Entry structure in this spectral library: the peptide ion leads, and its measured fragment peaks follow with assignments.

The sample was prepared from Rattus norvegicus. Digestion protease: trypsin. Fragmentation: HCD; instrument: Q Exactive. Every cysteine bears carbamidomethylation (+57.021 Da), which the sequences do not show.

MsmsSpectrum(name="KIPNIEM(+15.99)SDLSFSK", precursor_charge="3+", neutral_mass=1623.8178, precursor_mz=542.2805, mz_values=np.array([147.1125, 157.1346, 159.0915, 167.0808, 171.1124, 173.1290, 175.1198, 183.1122, 195.0769, 197.1653, 201.1238, 207.1115, 212.1029, 213.2845, 214.1909, 215.1386, 216.1337, 224.1768, 234.1456, 235.1066, 242.1860, 243.1337, 246.1255, 249.1618, 300.8087, 325.1856, 350.1004, 381.2126, 408.2633, 436.2544, 453.2786, 454.2287, 468.2432, 538.3666, 566.3672, 581.3278, 649.9807, 695.4078, 696.3568, 765.3653, 783.3878, 851.4655, 866.4232, 930.4206, 977.4442, 1059.4501]), intensity_values=np.array([4097, 1010, 1113, 1364, 948, 2150, 3047, 1959, 1298, 2629, 3040, 1312, 10000, 1444, 956, 1301, 1018, 1316, 6436, 944, 4070, 1471, 1025, 1155, 2021, 6001, 1092, 2228, 988, 1461, 4404, 2729, 5430, 1331, 2510, 4382, 1117, 1940, 2683, 1456, 6255, 1687, 3643, 3376, 965, 1261]), ann=["y1", "", "", "", "", "int LS-CO", "", "int LS-H2O", "", "", "int LS", "int SF-CO", "int PN", "", "a2", "int IE-CO", "y2-H2O", "b2-H2O", "y2", "int SF", "b2", "int IE", "", "", "", "int IPN", "int M(+15.99)SD", "y3", "", "b4-NH3", "b4", "int PNIE", "y4", "a5", "b5", "y5", "", "b6", "y6", "", "y7", "", "y8-CH4SO", "y8", "", ""])
Match confidence: confident

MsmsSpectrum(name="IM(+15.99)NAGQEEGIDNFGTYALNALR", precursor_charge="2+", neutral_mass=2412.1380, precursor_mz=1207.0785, mz_values=np.array([147.1135, 175.1191, 180.1024, 186.0884, 197.1291, 243.1093, 261.1263, 262.0863, 283.1452, 288.2031, 290.0802, 300.7789, 300.8189, 311.1740, 333.1235, 359.2401, 361.1177, 375.1688, 390.1432, 407.2678, 418.2140, 420.0902, 427.1385, 433.3912, 446.2069, 473.2842, 478.2646, 483.1816, 486.1992, 491.1284, 500.2041, 518.1989, 520.2500, 550.2569, 560.1443, 567.2886, 568.8120, 578.1574, 579.3408, 586.3668, 614.2632, 631.2852, 649.2877, 657.4072, 661.1939, 714.3506, 716.4054, 718.2180, 743.3046, 760.3289, 814.8774, 820.4657, 825.3772, 847.2563, 865.2592, 872.3460, 886.5128, 889.3683, 921.5020, 922.5204, 938.4993, 976.9524, 978.5377, 1059.4930, 1072.5706, 1090.4857, 1125.6039, 1136.6118, 1175.1052, 1175.5325, 1219.6368, 1239.6448, 1272.5372, 1276.5796, 1337.6343, 1354.6724, 1379.6853, 1450.7125, 1467.7598, 1468.7832, 1507.7609, 1524.7747, 1549.7850, 1635.8101, 1636.8030, 1653.8274, 1678.8309, 1735.8154, 1764.8242, 1782.8784, 1783.8572, 1836.8699, 1910.9081, 1950.9043, 1951.9388, 1967.9491, 1968.9238, 2038.9619, 2153.0012, 2153.9690]), intensity_values=np.array([1119, 3115, 3435, 1262, 1112, 699, 4456, 1241, 1171, 1545, 598, 1041, 1337, 1201, 1691, 2135, 1170, 4458, 576, 679, 694, 5459, 598, 583, 3557, 4858, 2839, 614, 717, 3496, 823, 782, 522, 781, 1086, 697, 1220, 1769, 673, 3530, 1483, 1213, 547, 4270, 1766, 543, 1614, 2042, 1179, 1223, 696, 2573, 773, 544, 1053, 1088, 1552, 1197, 1576, 842, 892, 599, 8677, 674, 1759, 656, 4036, 862, 693, 1393, 1952, 6045, 782, 649, 876, 10000, 3147, 5454, 2092, 765, 684, 9326, 2891, 974, 1100, 5098, 728, 2634, 1516, 5298, 3608, 1448, 1228, 1100, 797, 5742, 4272, 1653, 1731, 2009]), ann=["", "y1", "", "int NA", "b2-CH4SO", "int NAG", "b2", "int M(+15.99)N", "", "y2", "", "", "", "b3-CH4SO", "int M(+15.99)NA", "y3", "", "b3", "int M(+15.99)NAG", "", "a4", "", "", "", "b4", "y4", "", "", "b5-NH3", "", "", "", "", "", "", "b6-CH4SO", "", "", "", "y5", "b6-NH3", "b6", "", "y6", "", "", "", "", "b7-NH3", "b7", "", "y7", "b8-CH4SO", "", "", "b8-NH3", "", "b8", "", "", "", "", "y9", "", "", "", "y10", "", "", "", "", "y11", "", "", "y12-NH3", "y12", "", "", "y13", "", "y14-NH3", "y14", "", "y15-H2O", "y15-NH3", "y15", "", "", "", "y16", "", "", "y17", "y18-NH3", "", "y18", "", "y19", "y20", ""])
Match confidence: confident

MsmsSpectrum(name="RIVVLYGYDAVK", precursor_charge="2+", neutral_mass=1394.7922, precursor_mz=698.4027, mz_values=np.array([141.1013, 143.1176, 147.1126, 154.0503, 157.1085, 159.0778, 159.0913, 165.1026, 167.0816, 170.0610, 171.1130, 173.0923, 173.1282, 175.1195, 183.1495, 185.0923, 185.1665, 187.0707, 187.1086, 195.0898, 201.0885, 211.1439, 213.0862, 215.1397, 216.1017, 221.0923, 228.1000, 228.1707, 233.0950, 235.0763, 235.1085, 240.1344, 244.1416, 246.1809, 257.1613, 258.1460, 275.1712, 276.1363, 279.0992, 292.0971, 300.8065, 315.7122, 316.1325, 317.2180, 330.1300, 334.1560, 336.1182, 365.2208, 401.2548, 407.1581, 422.2409, 432.2508, 468.3321, 481.2222, 499.1859, 551.2845, 581.4135, 612.2711, 622.3181, 640.3011, 648.3141, 652.3359, 666.3307, 670.3954, 681.3178, 689.8914, 691.3676, 716.4847, 744.4777, 751.3587, 753.3677, 777.4009, 801.5039, 815.4003, 836.3900, 847.4526, 881.4249, 911.4334, 936.5595, 937.4441, 938.4330, 964.5649, 991.5334, 1010.4659, 1032.5287, 1066.4805, 1079.5896, 1139.5167, 1150.6241, 1161.6331, 1221.7041, 1249.7017, 1336.7683]), intensity_values=np.array([390, 903, 10000, 1521, 1100, 752, 3442, 705, 678, 505, 981, 520, 823, 1116, 536, 1011, 531, 589, 815, 444, 442, 474, 699, 452, 649, 803, 472, 417, 476, 1041, 475, 528, 503, 3558, 882, 987, 559, 662, 1007, 867, 1344, 399, 517, 2966, 583, 1279, 2481, 1163, 508, 498, 1766, 846, 1451, 596, 1573, 856, 3538, 595, 2065, 540, 539, 786, 1125, 496, 524, 903, 515, 623, 3642, 2084, 661, 1111, 3224, 507, 648, 631, 625, 548, 606, 1608, 687, 982, 1660, 668, 818, 599, 8742, 928, 7391, 684, 2959, 4019, 499]), ann=["", "int AV-CO", "y1", "", "", "int DA-CO", "", "", "", "", "int AV", "", "", "", "", "", "", "int DA", "", "", "", "", "", "", "", "int YG", "", "y2-H2O", "", "", "", "", "", "y2", "", "", "", "", "int YD", "", "", "", "", "y3", "", "", "int GYD", "", "b7++", "int GYDA", "", "y4", "b4", "", "int YGYD", "", "b5", "", "", "", "", "y6", "", "", "", "p-NH3++", "", "a6", "b6", "", "", "", "b7", "y7", "", "", "", "y8-NH3", "", "", "", "b8", "", "", "", "", "b9", "", "b10", "", "y11-H2O", "b11", ""])
Match confidence: confident